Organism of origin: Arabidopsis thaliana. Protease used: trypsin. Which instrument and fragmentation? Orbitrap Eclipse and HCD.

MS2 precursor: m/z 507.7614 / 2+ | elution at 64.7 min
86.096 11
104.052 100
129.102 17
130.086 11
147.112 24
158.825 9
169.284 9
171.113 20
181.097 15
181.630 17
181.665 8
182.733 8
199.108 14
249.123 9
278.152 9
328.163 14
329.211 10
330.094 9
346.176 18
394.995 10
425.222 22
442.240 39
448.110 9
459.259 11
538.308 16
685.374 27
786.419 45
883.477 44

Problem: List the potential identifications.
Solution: MPTFIFMK - 99%

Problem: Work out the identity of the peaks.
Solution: 104.05 M immonium, 786.42 y6, 883.48 y7, 442.24 y7 2+, 685.37 y5, 147.11 y1, 425.22 y3, 171.11 PT-CO internal, 346.18 PTF internal, 129.10 y1-H2O, 538.31 y4, 181.10 PT-H2O internal, 328.16 PTF-H2O internal, 199.11 PT internal, 130.09 y1-NH3, 459.26 PTFI internal, 86.10 L/I immonium, 278.15 y2, 249.12 TF internal

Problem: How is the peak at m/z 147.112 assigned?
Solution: m/z 147.112 is due to y1, that is, the last residue (K), charge 1+.